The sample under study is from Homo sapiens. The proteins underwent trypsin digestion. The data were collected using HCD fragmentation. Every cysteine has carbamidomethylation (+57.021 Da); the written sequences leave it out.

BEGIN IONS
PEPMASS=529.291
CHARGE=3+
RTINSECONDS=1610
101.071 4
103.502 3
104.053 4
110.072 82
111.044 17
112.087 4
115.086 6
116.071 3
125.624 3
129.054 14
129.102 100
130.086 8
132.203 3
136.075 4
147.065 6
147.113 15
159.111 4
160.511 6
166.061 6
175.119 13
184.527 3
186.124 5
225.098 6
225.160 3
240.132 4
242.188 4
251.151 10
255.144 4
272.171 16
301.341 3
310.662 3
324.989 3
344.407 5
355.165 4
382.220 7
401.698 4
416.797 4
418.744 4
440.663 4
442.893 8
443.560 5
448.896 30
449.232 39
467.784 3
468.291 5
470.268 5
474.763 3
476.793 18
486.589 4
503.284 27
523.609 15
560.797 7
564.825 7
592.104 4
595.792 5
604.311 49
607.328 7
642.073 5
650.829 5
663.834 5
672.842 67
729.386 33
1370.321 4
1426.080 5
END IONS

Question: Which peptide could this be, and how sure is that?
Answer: KLHSDLERHPTPR
Confidence in the match: almost certain, 99%

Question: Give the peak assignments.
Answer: 175.12 -> y1 | 272.17 -> y2 | 470.27 -> y4 | 607.33 -> y5 | 382.22 -> y6++ | 503.28 -> y8++ | 560.80 -> y9++ | 604.31 -> y10++ | 672.84 -> y11++ | 448.90 -> y11+++ | 729.39 -> y12++ | 486.59 -> y12+++ | 242.19 -> b2 | 255.14 -> y2-NH3 | 595.79 -> y10-NH3++ | 663.83 -> y11-H2O++ | 225.16 -> b2-NH3 | 523.61 -> precursor-NH3+++ | 225.10 -> int HS | 251.15 -> int LH | 110.07 -> imm H | 112.09 -> imm R-NH3 | 449.23 -> y11+++ iso1